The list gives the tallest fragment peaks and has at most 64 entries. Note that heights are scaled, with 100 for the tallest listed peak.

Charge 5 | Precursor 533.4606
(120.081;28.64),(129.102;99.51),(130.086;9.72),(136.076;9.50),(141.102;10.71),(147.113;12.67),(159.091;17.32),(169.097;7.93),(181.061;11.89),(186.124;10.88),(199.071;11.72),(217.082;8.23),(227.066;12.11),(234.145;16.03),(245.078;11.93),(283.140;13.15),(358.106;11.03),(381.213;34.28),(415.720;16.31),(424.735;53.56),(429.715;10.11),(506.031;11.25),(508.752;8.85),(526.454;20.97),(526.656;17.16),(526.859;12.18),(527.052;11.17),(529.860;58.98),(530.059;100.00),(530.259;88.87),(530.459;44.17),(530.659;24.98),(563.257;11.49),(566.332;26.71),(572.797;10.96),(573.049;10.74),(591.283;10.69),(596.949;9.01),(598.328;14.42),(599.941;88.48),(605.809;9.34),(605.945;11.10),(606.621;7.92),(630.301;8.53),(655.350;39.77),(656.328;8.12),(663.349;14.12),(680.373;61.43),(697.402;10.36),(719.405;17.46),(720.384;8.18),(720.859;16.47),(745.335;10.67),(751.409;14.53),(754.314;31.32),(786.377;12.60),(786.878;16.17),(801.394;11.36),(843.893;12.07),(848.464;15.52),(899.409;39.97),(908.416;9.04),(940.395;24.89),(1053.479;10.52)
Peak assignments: [(147.113, "y1 +K"), (234.145, "y2 +S"), (381.213, "y3 +F"), (566.332, "y5 +GK"), (680.373, "y6 +N"), (751.409, "y7 +A"), (848.464, "y8 +P"), (424.735, "y8^2+"), (801.394, "y14^2+"), (245.078, "b2 +ED"), (908.416, "b14^2+"), (605.945, "b14^3+"), (129.102, "y1-H2O"), (130.086, "y1-NH3"), (663.349, "y6-NH3"), (227.066, "b2-H2O"), (358.106, "b3-H2O"), (745.335, "b6-H2O"), (429.715, "b7-H2O^2+"), (899.409, "b14-H2O^2+"), (217.082, "a2"), (529.860, "precursor-H2O^5+"), (530.059, "precursor-NH3^5+"), (141.102, "int(PA-CO)"), (169.097, "int(PA)"), (186.124, "int(GK)"), (283.140, "int(PAN)"), (120.081, "F immonium"), (136.076, "Y immonium"), (159.091, "W immonium"), (530.259, "precursor-NH3^5+ iso1"), (530.459, "precursor-NH3^5+ iso2"), (530.659, "precursor-NH3^5+ iso3")]
Peptide: EDMMKKLWGDRYFDPANGKFSK, 0.90
Mods: none
Molecular formula: C120H179N31O34S2
Calculated mass: 2662.2672 Da
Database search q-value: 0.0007
Protein's organism: Homo sapiens

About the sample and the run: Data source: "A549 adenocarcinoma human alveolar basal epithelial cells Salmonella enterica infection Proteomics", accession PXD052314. The study's record names Escherichia coli and Homo sapiens. Sample preparation did not include digestion with a protease. Mass spectrometer: Orbitrap Exploris 480. Fragmentation method: HCD.